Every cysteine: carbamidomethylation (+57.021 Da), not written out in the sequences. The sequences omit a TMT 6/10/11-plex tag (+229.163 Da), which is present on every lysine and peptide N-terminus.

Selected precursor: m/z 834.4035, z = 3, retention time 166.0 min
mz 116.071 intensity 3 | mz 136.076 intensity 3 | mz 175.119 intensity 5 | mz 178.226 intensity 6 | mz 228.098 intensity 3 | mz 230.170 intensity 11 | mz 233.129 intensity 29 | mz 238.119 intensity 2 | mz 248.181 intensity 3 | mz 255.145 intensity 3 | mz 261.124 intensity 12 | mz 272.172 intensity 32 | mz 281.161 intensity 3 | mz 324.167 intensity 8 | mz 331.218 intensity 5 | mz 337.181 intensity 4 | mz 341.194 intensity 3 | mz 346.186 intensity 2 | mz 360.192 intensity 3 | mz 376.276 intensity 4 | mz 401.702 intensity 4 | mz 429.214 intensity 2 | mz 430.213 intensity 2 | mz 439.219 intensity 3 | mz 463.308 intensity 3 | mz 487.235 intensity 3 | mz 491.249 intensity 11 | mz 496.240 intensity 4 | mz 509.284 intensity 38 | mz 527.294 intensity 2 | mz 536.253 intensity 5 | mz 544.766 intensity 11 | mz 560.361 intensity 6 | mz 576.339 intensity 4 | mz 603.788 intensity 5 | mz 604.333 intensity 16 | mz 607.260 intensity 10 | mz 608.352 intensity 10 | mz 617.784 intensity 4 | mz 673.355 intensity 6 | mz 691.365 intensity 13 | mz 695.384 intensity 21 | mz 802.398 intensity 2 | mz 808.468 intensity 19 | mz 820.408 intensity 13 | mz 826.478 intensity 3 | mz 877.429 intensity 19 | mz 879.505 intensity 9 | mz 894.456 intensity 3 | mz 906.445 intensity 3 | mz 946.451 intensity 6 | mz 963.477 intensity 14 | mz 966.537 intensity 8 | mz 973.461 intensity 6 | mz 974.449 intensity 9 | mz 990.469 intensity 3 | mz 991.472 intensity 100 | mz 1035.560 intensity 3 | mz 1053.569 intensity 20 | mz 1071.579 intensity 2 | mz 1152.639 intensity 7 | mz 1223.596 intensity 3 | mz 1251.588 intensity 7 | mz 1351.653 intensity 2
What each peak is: Y immonium 136.076, y1 175.119, cleaved tag 230.170, int(PY-CO) 233.129, y2-NH3 255.145, int(PY) 261.124, y2 272.172, b1 331.218, y3-H3PO4 341.194, int(PYV) 360.192, b2 491.249, y5-H3PO4 509.284, a3 576.339, b3 604.333, y5 607.260, y6-H3PO4 608.352, b4-H2O 673.355, b4 691.365, y7-H3PO4 695.384, b5-H2O 802.398, y8-H3PO4 808.468, b5 820.408, b6 877.429, y9-H3PO4 879.505, y8 906.445, a7 963.477, y10-H3PO4 966.537, b7-H2O 973.461, b7-NH3 974.449, b7 991.472, y11-H3PO4 1053.569, y12-H3PO4 1152.639, a9 1223.596, b9 1251.588
Call: TCLSEGNPYVSSALSVPAS[Phospho]PR [0.99]
PTMs: phosphorylation on S19; Chemical formula: C101[13C]4H171N27[15N]O38PS; Calculated mass: 2500.1872 Da; Precursor error: +0.6 ppm; Explained intensity: 80%; Cleavages seen: 12 of 20; Order taken from the database: P8-Y9, V10-A13, L14-V16, P17-S19

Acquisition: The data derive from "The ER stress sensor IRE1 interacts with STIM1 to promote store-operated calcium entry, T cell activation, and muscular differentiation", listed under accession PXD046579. The sample analysed here came from Mus musculus. Phosphoproteomic comparison of IRE1 knockout mouse embryonic fibroblasts with knockout cells re-expressing HA-tagged IRE1, grown in 25 mM glucose medium. Biological replicates of both genotypes were TMT-labelled, pooled and analysed in a single multiplexed run after phosphopeptide enrichment. Experimental condition: strain: mouse embryonic fibroblasts; material: cells; medium: 25 mM glucose medium; extract: Fe-NTA phosphopeptide enrichment; mixed genotypes: IRE1 knockout and IRE1 knockout with IRE1-HA re-expression. Cleavage enzyme: trypsin. How were the spectra acquired? On Orbitrap Fusion Lumos, using HCD.